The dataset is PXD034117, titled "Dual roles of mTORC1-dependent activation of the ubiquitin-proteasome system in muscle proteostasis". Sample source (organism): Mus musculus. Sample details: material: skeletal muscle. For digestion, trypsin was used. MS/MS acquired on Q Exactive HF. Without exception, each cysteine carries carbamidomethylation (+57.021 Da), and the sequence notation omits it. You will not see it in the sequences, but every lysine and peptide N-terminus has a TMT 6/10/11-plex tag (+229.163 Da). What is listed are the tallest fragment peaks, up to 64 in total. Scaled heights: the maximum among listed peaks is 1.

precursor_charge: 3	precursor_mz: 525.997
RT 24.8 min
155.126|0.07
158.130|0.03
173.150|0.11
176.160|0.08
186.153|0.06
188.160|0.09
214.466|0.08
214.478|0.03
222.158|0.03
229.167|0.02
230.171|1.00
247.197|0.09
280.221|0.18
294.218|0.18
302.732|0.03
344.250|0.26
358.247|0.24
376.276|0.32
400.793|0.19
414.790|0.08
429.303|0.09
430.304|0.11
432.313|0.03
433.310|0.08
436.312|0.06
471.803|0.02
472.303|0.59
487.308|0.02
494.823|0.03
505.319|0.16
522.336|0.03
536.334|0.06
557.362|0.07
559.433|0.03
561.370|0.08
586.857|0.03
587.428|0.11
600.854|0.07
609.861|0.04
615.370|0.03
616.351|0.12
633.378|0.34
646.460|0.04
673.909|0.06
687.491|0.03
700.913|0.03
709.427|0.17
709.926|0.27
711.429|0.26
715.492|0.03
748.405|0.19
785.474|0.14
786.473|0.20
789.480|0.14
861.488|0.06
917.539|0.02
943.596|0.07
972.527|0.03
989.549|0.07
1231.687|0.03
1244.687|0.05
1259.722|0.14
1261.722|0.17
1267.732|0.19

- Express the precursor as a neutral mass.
  It is 1574.969 Da, since (m/z − 1.00728) × 3 gives that value.

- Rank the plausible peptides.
  KQIDQEK [very high, 99%]

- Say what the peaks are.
  230.171 → intact tag
294.218 → b1++
358.247 → b2++
376.276 → y1+
414.790 → b3++
472.303 → b4++
487.308 → y2-H2O+
505.319 → y2+
536.334 → b5++
559.433 → a1+
587.428 → b1+
600.854 → b6++
615.370 → y3-H2O+
616.351 → y3-NH3+
633.378 → y3+
687.491 → a2+
715.492 → b2+
748.405 → y4+
861.488 → y5+
943.596 → b4+
972.527 → y6-NH3+
989.549 → y6+

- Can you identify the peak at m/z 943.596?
  Ion b4+ is the peak at m/z 943.596: the first 4 residues (KQID), charge 1+.